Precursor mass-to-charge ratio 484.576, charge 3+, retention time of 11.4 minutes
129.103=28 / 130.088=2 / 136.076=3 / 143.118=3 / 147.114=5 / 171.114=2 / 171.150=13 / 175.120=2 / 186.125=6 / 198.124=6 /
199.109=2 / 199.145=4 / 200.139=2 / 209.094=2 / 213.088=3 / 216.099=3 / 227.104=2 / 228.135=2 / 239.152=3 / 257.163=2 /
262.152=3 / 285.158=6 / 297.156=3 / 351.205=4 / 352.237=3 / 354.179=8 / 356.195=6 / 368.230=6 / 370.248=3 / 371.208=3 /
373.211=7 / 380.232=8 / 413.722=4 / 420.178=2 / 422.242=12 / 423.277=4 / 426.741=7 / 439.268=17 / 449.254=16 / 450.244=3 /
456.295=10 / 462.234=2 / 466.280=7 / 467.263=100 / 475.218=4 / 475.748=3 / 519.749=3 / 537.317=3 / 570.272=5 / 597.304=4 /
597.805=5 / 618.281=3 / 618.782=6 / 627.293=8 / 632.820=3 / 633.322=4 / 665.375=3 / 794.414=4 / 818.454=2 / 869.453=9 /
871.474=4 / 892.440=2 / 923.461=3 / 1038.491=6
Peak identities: a2 at 171.150, y1 at 175.120, b2 at 199.145, y2 at 262.152, y7(2+) at 462.234, y8(2+) at 519.749, y4 at 537.317, y9(2+) at 570.272, y10-NH3(2+) at 618.782, y10(2+) at 627.293, y5 at 665.375, y6 at 794.414, y7 at 923.461, y8 at 1038.491
Assignment: VVNTDEEQFKSR
Chance of being right: 90%
Calculated monoisotopic mass: 1450.7052 Da
Intensity explained: 16%
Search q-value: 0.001
Peptide ends: one end was not made by the enzyme
Residues the ladder does not order: F9-K10

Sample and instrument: The biological source of the sample is Desulfofundulus sp. TPOSR. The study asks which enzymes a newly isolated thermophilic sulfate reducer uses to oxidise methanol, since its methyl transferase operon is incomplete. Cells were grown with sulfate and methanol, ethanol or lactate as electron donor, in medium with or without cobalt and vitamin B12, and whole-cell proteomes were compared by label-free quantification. Sample details: strain: TPOSR (DSM 110707); genome: GCF_011393055.1; material: cells; treatment: methanol (20 mM) as electron donor; time: mid-exponential phase. The protease used was trypsin. Acquired on Orbitrap Exploris 480 with HCD.